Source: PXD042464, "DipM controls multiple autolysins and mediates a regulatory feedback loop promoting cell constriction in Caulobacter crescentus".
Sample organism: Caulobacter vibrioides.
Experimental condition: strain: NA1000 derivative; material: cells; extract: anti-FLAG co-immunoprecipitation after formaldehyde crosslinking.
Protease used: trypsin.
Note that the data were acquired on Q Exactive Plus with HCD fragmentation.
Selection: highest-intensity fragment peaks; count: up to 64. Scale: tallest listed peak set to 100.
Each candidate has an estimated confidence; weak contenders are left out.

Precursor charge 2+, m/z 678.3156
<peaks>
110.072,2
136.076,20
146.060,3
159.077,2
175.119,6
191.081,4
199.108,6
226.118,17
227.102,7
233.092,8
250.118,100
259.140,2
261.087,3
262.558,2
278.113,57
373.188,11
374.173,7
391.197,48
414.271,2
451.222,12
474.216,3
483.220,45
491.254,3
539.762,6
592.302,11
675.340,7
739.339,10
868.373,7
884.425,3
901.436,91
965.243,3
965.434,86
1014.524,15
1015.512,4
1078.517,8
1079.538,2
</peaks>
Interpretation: NYLPEM(ox)TTNTR, probability 0.99
Mods: oxidation on M6
Calculated monoisotopic mass: 1354.6187 Da
Explained intensity: 92%
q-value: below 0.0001
Source protein: Acylamino-acid-releasing enzyme (CCNA_03355, A0A0H3CC42)
Residues: 166-176
Explained peaks:
| m/z | ion |
|---|---|
| 136.076 | immonium Y |
| 175.119 | y1 |
| 199.108 | int(PE-CO) |
| 227.102 | int(PE) |
| 250.118 | a2 |
| 259.140 | y2-NH3 |
| 261.087 | b2-NH3 |
| 278.113 | b2 |
| 373.188 | b3-H2O |
| 374.173 | b3-NH3 |
| 391.197 | b3 |
| 451.222 | y8-CH4SO^2 |
| 474.216 | y8-H2O^2 |
| 483.220 | y8^2 |
| 491.254 | y4 |
| 539.762 | y9^2 |
| 592.302 | y5 |
| 675.340 | y6-CH4SO |
| 739.339 | y6 |
| 868.373 | y7 |
| 901.436 | y8-CH4SO |
| 965.434 | y8 |
| 1014.524 | y9-CH4SO |
| 1078.517 | y9 |